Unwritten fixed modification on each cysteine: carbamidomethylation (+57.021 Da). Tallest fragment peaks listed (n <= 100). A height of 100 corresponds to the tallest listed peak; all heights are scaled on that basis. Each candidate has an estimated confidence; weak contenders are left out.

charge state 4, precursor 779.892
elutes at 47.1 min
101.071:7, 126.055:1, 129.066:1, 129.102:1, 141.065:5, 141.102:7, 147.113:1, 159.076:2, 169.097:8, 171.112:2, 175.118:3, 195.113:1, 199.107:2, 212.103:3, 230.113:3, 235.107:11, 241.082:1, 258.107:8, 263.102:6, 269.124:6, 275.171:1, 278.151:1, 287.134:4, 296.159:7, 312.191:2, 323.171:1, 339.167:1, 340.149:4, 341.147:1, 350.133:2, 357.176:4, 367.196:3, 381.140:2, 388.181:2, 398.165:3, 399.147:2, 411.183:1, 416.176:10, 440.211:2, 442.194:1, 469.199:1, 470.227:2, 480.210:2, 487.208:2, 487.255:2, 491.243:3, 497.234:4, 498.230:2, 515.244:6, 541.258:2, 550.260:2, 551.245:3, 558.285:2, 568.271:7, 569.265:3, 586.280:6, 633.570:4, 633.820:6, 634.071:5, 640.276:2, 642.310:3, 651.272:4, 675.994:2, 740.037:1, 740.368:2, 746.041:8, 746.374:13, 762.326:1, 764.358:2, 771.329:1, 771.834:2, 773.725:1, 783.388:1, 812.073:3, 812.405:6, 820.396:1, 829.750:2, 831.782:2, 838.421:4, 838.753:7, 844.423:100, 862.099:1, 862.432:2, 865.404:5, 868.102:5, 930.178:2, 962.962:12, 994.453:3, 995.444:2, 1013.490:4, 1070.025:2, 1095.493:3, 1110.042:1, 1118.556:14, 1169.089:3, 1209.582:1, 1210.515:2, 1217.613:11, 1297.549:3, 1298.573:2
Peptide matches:
#1 GTQEVAPPTPLTPTSHTANTSPRPVSGMER - 90%
Modifications: none
Chemical formula: C131H214N40O46S
Theoretical neutral mass: 3115.5357 Da
Intensity explained: 70%
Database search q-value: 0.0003
From protein: Casein kinase I isoform delta (CSNK1D, P48730)
Species: Homo sapiens
Precursor neutral mass: 3115.539 Da
Peaks accounted for: {"y1": 175.118, "y10++": 558.285, "y15++": 820.396, "y18++": 962.962, "y18+++": 642.310, "y19++": 1013.490, "y19+++": 675.994, "y20++": 1070.025, "y21++": 1118.556, "y21+++": 746.041, "y22++": 1169.089, "y23++": 1217.613, "y23+++": 812.073, "y24+++": 844.423, "y25+++": 868.102, "y28++++": 740.368, "b2": 159.076, "b3": 287.134, "b4": 416.176, "b5": 515.244, "b6": 586.280, "y21-NH3++": 1110.042, "b2-H2O": 141.065, "b3-H2O": 269.124, "b4-H2O": 398.165, "b4-NH3": 399.147, "b5-H2O": 497.234, "b6-H2O": 568.271, "a4": 388.181, "internal-AP-CO": 141.102, "internal-AP": 169.097, "internal-VA": 171.112, "internal-PP": 195.113, "internal-PT": 199.107, "internal-TQ-H2O": 212.103, "internal-TQ": 230.113, "internal-QE": 258.107, "internal-PPT-H2O": 278.151, "internal-PPT": 296.159, "internal-TPL": 312.191, "internal-QEV-H2O": 339.167, "internal-QEV": 357.176, "internal-APPT": 367.196, "imm. Q": 101.071, "y21+++ 13C": 746.374, "y23+++ 13C": 812.405}

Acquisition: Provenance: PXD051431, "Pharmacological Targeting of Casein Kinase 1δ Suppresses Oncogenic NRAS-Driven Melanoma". Sample source (organism): Homo sapiens. Sample conditions: material: cells; treatment: bait: FLAG-S-USP46; extract: tandem affinity purification (anti-FLAG then S-protein). The proteins had been digested by trypsin. Fragment spectra were generated by HCD and measured on Q Exactive.